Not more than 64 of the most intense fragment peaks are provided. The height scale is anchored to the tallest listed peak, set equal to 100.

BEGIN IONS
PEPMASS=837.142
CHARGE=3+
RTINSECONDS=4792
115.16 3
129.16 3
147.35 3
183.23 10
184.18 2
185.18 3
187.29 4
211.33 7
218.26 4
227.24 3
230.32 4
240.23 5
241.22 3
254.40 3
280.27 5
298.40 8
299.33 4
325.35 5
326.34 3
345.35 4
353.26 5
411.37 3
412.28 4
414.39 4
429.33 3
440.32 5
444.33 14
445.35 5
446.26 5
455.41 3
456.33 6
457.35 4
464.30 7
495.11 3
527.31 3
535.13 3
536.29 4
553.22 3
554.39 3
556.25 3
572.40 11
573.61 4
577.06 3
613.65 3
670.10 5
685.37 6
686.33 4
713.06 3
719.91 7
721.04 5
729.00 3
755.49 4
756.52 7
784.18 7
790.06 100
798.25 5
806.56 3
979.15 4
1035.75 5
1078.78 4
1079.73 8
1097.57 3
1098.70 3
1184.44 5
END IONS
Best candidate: AAPLSLC(+57.02)ALTAVDQSVLLLKPEAK selected as M+1 [0.60] or AAPLSLC(+57.02)ALTAVDQ(+0.98)SVLLLKPEAK [0.25]
A deamidated peptide is hard to tell from a heavier isotope of the unmodified one.
Peak annotations, taking the likeliest candidate: 218.26 = y_2, 444.33 = y_4, 572.40 = y_5, 806.56 = y_15++, 1078.78 = y_20++, 240.23 = b_3, 353.26 = b_4, 440.32 = b_5, 129.16 = y_1-H2O, 1079.73 = y_10-H2O, 115.16 = a_2, 445.35 = y_4 isotope

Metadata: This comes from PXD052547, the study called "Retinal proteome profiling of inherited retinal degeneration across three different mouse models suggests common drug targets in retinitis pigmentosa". Species sampled: Mus musculus. The sample: material: retina; genotype: RhoP23H/WT heterozygous; health: retinitis pigmentosa model (autosomal dominant). The digestion used trypsin. Spectra were recorded on Orbitrap Fusion Lumos using HCD fragmentation. Expect fragment mass errors of up to 0.5 m/z.